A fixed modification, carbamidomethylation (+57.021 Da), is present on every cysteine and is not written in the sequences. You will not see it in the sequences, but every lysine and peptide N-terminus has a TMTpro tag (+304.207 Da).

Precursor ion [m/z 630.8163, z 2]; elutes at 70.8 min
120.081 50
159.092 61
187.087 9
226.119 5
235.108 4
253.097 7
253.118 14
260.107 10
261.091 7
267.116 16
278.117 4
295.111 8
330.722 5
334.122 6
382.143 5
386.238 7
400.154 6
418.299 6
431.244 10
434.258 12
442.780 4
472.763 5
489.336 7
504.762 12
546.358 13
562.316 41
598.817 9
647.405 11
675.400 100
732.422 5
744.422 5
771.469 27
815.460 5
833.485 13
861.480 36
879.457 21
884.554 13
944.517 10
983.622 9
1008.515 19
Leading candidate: EQLWM[Oxidation]FS
Reliability: very high
Modified residues: oxidation on M5; Mass error: -0.0 ppm; Explained intensity: 68%; Bond coverage: 5 of 6; Peptide ends: one end was not made by the enzyme; Order not shown by the fragments: F6-S7
Assigned peaks:
| m/z | ion |
|---|---|
| 120.081 | imm F |
| 159.092 | imm W |
| 235.108 | y_2-H2O |
| 253.118 | y_2 |
| 267.116 | int. M[Oxidation]F-CO |
| 295.111 | int. M[Oxidation]F |
| 334.122 | int. WM[Oxidation] |
| 382.143 | y_3-H2O |
| 400.154 | y_3 |
| 434.258 | b_1 |
| 562.316 | b_2 |
| 598.817 | precursor-CH4SO^2+ |
| 647.405 | a_3 |
| 675.400 | b_3 |
| 833.485 | a_4 |
| 861.480 | b_4 |
| 944.517 | b_5-CH4SO |
| 1008.515 | b_5 |

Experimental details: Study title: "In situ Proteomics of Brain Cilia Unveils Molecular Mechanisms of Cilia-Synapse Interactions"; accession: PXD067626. Source species: Mus musculus. The sample: extract: streptavidin-enriched biotinylated proteins; fraction: fraction 7. The protease used was trypsin. Dissociation method: HCD.